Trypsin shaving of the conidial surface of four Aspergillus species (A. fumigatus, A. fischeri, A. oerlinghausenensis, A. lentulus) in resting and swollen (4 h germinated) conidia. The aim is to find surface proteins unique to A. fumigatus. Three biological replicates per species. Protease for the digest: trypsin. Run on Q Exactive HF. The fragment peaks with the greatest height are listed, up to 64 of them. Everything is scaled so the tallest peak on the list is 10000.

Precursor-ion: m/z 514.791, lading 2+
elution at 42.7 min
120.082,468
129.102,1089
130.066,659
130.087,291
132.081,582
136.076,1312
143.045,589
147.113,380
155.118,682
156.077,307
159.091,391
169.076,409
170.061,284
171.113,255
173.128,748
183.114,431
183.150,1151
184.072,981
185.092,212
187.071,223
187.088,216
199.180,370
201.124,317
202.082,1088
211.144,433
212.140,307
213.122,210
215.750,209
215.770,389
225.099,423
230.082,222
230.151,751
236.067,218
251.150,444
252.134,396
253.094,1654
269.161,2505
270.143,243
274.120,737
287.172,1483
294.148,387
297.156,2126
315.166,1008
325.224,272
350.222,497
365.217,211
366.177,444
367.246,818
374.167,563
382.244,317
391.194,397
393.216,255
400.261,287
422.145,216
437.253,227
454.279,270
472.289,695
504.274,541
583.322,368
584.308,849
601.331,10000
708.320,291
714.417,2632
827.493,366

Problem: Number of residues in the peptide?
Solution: The peptide has 10 residues.

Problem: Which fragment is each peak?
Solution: {"173.128": "internal SI-CO", "183.114": "internal SI-H2O", "183.150": "internal IP-CO", "184.072": "b3-H2O", "201.124": "internal SI", "202.082": "b3", "211.144": "internal IP", "287.172": "a4", "297.156": "b4-H2O", "315.166": "b4", "367.246": "internal PIR", "374.167": "y3-NH3", "391.194": "y3", "454.279": "internal PIRS", "504.274": "y4", "583.322": "y5-H2O", "584.308": "y5-NH3", "601.331": "y5", "714.417": "y6", "827.493": "y7"}

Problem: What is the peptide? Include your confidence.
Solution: GGSIIPIRSE, probability 99%

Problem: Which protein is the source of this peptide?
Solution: Probable alpha/beta-glucosidase agdC (agdC, A1D1E6, Neosartorya fischeri), residues 759 to 768; number of other genes with the same peptide: 5.

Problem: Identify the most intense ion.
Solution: The ion y5 gives the peak at m/z 601.331; it corresponds to the last 5 residues (PIRSE), charge 1+.

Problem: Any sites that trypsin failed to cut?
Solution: Missed cleavages: 1; C-terminal to R8.